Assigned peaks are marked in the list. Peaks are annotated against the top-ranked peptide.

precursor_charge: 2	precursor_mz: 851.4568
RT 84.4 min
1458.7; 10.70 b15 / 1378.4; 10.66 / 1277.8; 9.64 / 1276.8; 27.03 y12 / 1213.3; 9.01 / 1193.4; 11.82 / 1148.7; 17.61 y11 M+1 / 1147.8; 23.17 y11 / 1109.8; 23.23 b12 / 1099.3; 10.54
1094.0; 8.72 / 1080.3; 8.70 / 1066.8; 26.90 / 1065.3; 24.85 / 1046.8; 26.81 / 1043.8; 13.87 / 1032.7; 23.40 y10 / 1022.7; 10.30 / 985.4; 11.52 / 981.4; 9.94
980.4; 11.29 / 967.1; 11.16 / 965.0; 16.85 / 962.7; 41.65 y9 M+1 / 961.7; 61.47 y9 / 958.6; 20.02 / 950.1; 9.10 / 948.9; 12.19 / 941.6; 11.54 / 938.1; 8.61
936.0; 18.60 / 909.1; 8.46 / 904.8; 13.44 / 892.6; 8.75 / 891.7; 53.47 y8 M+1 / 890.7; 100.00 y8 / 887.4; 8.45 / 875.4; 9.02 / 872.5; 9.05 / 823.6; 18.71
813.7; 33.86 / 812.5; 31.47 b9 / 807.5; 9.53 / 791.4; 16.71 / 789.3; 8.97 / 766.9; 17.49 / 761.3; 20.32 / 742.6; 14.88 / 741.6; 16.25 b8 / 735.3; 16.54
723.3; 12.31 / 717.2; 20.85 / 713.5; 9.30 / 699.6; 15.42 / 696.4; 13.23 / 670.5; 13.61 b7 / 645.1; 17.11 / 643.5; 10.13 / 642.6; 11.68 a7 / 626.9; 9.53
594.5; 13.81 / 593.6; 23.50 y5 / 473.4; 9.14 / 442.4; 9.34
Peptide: AVAAIEDAAPTVSVYPK (high)
Modifications: none; Formula: C77H124N18O25; Calculated mass: 1700.8985 Da; Precursor mass error: +0.3 ppm; Share of listed intensity explained: 42%; Bond coverage: 7 of 16; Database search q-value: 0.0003; Protein: Histidinol-phosphate aminotransferase (hisC, P17736); Protein positions: 48-64; Order not fixed by the main ion series: A1-I5, P10-V12, S13-Y15, P16-K17

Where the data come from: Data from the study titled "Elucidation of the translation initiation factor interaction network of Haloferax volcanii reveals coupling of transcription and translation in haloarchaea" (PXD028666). Sample: Haloferax volcanii. Conditions of this sample: material: cytoplasmic extract, nickel affinity eluate; extract: His6-tag co-affinity isolation, tryptic digest. Proteins were subjected to digestion with trypsin. Fragment spectra were generated by CID and measured on LTQ Orbitrap Velos. Fragments were measured at unit resolution, so match them within 0.5 m/z.